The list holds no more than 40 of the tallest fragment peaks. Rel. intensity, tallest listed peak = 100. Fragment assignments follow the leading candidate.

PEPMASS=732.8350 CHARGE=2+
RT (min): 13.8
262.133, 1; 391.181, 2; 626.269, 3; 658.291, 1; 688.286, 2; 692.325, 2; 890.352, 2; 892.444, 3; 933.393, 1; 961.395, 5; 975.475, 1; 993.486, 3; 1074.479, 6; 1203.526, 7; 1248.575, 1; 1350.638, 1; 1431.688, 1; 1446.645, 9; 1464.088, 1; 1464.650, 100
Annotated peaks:
m/z 262.133: y2 +KD
m/z 391.181: y3 +E
m/z 1248.575: y11
m/z 688.286: b6
m/z 890.352: b8 +MA
m/z 961.395: b9 +A
m/z 1074.479: b10 +L
m/z 1203.526: b11 +E
m/z 933.393: a9
m/z 1464.650: p
Leading candidate: SEAREDMAALEKD - 0.99
Modifications: none | Molecular formula: C58H97N17O25S | Monoisotopic mass: 1463.6562 Da | Precursor mass error: -0.5 ppm | Matched intensity: 83% | Bonds covered: 6 of 12 | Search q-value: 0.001

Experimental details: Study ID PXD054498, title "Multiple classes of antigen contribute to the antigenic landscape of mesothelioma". This sample is of Homo sapiens origin. Recorded for this sample: material: pleural effusion cells; clinical group: epithelioid malignant pleural mesothelioma; extract: HLA class I peptides (W6/32 immunoprecipitation). The workflow contained no protease digestion step. Data were collected on Bruker Daltonics timsTOF series.